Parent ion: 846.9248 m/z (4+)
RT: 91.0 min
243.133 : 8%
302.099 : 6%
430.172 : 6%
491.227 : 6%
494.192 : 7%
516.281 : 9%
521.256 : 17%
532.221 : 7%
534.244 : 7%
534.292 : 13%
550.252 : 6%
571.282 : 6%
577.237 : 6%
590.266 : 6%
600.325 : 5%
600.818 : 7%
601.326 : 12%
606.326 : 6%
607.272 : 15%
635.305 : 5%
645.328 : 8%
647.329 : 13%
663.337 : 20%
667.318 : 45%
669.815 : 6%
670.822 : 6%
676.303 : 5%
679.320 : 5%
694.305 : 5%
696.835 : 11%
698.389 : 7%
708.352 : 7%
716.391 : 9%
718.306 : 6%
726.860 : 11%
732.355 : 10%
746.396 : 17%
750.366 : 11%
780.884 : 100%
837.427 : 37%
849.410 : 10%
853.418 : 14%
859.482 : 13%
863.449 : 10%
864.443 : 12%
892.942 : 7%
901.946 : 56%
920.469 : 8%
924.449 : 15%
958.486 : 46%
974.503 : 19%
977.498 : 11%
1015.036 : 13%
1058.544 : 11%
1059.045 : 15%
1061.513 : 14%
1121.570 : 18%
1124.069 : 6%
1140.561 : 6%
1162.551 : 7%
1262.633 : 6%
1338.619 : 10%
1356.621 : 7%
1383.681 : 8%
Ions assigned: 667.32 = y5; 853.42 = y7 +SV; 924.45 = y8 +A; 1061.51 = y9 +H; 1162.55 = y10 +T; 696.84 = y12^2 +VM; 732.36 = y13^2 +A; 780.88 = y14^2 +P; 837.43 = y15^2 +L; 901.95 = y16^2 +E; 958.49 = y17^2 +I; 1015.04 = y18^2 +L; 1058.54 = y19^2 +S; 534.29 = b5; 663.34 = b6 +E; 750.37 = b7 +S; 863.45 = b8 +L; 920.47 = b9 +G; 977.50 = b10 +G; 1140.56 = b11 +Y; 1356.62 = b13 +ES; 892.94 = y16-H2O^2; 516.28 = b5-H2O; 645.33 = b6-H2O; 1338.62 = b13-H2O; 243.13 = int. IE; 1059.05 = y19^2 13C
Putative peptide: LFTTAESLGGYESLIELPAVMTHASVPEEHR [confident]
PTMs: none; Formula: C150H234N38O49S; Theoretical neutral mass: 3383.6708 Da; Cleavages seen: 20 of 30; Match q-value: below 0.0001

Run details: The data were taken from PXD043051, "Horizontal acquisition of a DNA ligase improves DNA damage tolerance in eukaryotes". The biological material was derived from Adineta vaga. Sample details: material: whole animal soluble protein extract. The digestion used trypsin. MS/MS acquired on timsTOF Pro.